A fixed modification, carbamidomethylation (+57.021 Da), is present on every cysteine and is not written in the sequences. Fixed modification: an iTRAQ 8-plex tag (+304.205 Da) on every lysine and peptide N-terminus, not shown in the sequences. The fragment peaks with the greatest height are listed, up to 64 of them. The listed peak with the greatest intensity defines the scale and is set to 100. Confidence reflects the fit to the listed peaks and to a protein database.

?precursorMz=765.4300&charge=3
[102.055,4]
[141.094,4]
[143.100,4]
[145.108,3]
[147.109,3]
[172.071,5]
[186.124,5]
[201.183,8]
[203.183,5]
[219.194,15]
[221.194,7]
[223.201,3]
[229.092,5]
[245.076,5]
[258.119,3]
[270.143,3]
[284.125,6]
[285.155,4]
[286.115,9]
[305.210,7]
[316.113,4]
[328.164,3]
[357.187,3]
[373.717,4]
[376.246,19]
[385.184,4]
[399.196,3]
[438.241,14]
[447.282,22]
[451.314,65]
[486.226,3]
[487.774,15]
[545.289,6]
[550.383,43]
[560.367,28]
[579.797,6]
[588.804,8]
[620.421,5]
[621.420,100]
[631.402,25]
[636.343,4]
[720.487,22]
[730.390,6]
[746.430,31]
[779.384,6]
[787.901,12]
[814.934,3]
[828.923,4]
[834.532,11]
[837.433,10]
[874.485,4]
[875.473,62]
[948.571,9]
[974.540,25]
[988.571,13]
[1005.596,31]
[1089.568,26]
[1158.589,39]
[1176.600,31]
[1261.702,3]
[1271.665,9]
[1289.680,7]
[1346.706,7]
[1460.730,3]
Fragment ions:
102.055	E immonium
172.071	internal-GN
229.092	internal-NN
245.076	internal-DE
285.155	internal-IGN
286.115	internal-GNN
305.210	whole tag
316.113	internal-ADE
376.246	b1
399.196	internal-IGNN
447.282	b2
451.314	y1
550.383	y2
560.367	b3
621.420	y3
631.402	b4
720.487	y4
746.430	b5
834.532	y5
875.473	b6
948.571	y6
974.540	b7
988.571	y7-NH3
1005.596	y7
1089.568	b8
1158.589	b9-H2O
1176.600	b9
1271.665	b10-H2O
1289.680	b10
1346.706	b11
1460.730	b12
Sequence: AALADEVDSIGNNVAVK - 0.99
Mods: only the fixed ones
Chemical formula: C85[13C]14H168N26[15N]2O33
Precursor error: -2.5 ppm
Share of listed intensity explained: 78%
Bond coverage: 16 of 16
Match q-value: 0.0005

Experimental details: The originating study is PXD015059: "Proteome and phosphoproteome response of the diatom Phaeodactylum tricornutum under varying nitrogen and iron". Source organism: Phaeodactylum tricornutum. Sample conditions: material: cells. Digestion of the proteins employed trypsin. For these measurements the instrument was LTQ Orbitrap Velos.